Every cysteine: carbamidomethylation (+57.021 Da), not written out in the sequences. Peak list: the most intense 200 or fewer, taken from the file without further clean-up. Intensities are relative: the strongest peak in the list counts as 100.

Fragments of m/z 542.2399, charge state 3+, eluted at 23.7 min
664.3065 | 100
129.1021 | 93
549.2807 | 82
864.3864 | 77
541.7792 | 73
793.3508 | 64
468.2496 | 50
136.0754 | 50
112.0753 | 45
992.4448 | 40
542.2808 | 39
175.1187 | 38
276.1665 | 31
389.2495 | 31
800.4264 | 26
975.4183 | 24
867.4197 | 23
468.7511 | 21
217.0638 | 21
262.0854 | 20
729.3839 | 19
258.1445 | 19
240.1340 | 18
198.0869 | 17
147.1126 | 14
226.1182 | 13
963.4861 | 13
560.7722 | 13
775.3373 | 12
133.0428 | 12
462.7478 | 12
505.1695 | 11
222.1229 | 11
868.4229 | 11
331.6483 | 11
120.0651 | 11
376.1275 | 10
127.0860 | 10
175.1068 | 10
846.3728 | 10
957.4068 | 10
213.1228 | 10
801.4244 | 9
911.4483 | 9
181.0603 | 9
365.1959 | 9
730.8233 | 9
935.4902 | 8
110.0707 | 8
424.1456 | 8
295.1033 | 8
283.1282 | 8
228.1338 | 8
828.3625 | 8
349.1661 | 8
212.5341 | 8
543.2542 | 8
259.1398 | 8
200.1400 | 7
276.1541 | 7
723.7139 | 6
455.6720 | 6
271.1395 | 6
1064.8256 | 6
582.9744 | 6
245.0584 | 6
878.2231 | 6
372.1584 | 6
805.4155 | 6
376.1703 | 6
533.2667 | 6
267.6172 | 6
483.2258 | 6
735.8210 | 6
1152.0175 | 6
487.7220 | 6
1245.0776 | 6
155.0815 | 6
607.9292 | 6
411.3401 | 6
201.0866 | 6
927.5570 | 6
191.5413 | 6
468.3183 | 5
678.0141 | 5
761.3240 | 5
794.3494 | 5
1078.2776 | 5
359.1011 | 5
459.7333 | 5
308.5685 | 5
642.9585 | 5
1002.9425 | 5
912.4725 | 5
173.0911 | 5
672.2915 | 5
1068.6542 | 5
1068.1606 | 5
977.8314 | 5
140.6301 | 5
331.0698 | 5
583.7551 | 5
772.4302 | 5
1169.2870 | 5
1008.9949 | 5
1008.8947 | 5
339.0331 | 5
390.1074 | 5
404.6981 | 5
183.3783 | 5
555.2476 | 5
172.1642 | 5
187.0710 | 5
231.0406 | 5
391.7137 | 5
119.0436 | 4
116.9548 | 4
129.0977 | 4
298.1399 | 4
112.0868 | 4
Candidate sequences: {"M(+15.99)NNEKQAEDCITR": "almost certain"}
Modifications: oxidation on M1; Formula: C62H105N21O26S2; Calculated mass: 1623.6981 Da; Bond coverage: 11 of 12; Protein match: Glutathione S-transferase LANCL1 (LANCL1, O43813); Species: Homo sapiens; Measured neutral mass: 1623.698 Da
Peak identities: imm(R-NH3) 112.0868, imm(C(cam)) 133.0428, int(AE-CO) 173.0911, y1 175.1187, b2-CH4SO 198.0869, int(AE) 201.0866, int(EK-H2O) 240.1340, b2-NH3 245.0584, int(EK) 258.1445, y2-NH3 259.1398, b2 262.0854, y2 276.1665, b3-NH3 359.1011, b6-H2O^2 372.1584, b3 376.1275, y3 389.2495, y8-H2O^2 487.7220, b4 505.1695, y4 549.2807, y9^2 560.7722, y5 664.3065, y12-NH3^2 730.8233, b6 761.3240, y6-H2O 775.3373, y6 793.3508, y6+i 794.3494, y7-H2O 846.3728, y7 864.3864, y8-NH3 975.4183, y8 992.4448

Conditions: The sample originates from Homo sapiens. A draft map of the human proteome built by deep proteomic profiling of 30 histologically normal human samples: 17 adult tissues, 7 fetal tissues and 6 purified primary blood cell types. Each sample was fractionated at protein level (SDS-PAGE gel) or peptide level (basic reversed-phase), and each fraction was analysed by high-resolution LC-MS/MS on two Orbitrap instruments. The sample: clinical group: histologically normal; time: adult; material: frontal cortex; extract: basic reversed-phase peptide fractionation; method: basic reversed-phase fractionation, LTQ Orbitrap Elite; fraction: 03. Protease for the digest: trypsin. For these spectra the fragmentation method was HCD.